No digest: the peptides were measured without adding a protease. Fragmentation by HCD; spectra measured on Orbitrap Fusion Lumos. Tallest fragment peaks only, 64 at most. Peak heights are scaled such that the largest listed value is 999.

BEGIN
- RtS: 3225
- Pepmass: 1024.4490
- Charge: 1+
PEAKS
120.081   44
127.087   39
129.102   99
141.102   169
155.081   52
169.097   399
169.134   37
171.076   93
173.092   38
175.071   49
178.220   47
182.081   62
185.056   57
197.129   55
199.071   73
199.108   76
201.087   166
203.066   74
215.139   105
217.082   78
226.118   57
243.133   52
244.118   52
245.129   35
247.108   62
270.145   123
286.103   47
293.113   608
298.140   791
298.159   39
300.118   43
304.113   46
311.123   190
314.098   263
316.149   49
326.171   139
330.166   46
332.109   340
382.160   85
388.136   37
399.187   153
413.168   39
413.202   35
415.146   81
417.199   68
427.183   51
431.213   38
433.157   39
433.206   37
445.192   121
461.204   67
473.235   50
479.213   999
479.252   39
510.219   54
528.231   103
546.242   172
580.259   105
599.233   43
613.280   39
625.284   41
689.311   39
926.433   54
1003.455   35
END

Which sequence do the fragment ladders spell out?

The precursor m/z of 1024.4490 at charge 1+ translates to a neutral mass of 1023.442 Da.

The y series goes from the C-terminus, and its starting value is water plus a proton (19.018):
y1 182.081: +163.063 = Y
y2 311.123: +129.042 = E
y3 382.160: +71.037 = A
y4 479.213: +97.053 = P
y5 580.259: +101.046 = T
Subtract the last y ion from the whole peptide (MH+): 444.19 = a gap of unknown composition

From a start of one proton (1.007), the b ions read from the N-terminal end:
b2 203.066: +202.059 = a gap that could be A + M, or C + V, or D + S
b3 332.109: +129.043 = E
b4 445.192: +113.083 = L/I
b5 546.242: +101.050 = T

Result: [gap 202.059]ELTPAEY, incomplete where a mass is shown. Leu and Ile weigh the same, so both are written L.

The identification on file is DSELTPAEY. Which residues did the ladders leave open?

- DS: calculated 202.059, observed 202.059
Peptide mass: 1023.440 Da (calculated).

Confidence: confident, 99%
What each peak is:
| m/z | ion |
|---|---|
| 182.081 | y1 |
| 311.123 | y2 |
| 382.160 | y3 |
| 479.213 | y4 |
| 580.259 | y5 |
| 203.066 | b2 |
| 332.109 | b3 |
| 445.192 | b4 |
| 546.242 | b5 |
| 293.113 | y2-H2O |
| 461.204 | y4-H2O |
| 427.183 | b4-H2O |
| 528.231 | b5-H2O |
| 625.284 | b6-H2O |
| 175.071 | a2 |
| 304.113 | a3 |
| 417.199 | a4 |
| 270.145 | internal-TPA |
| 298.140 | internal-PAE |
| 330.166 | internal-SEL |
| 399.187 | internal-TPAE |
| 431.213 | internal-SELT |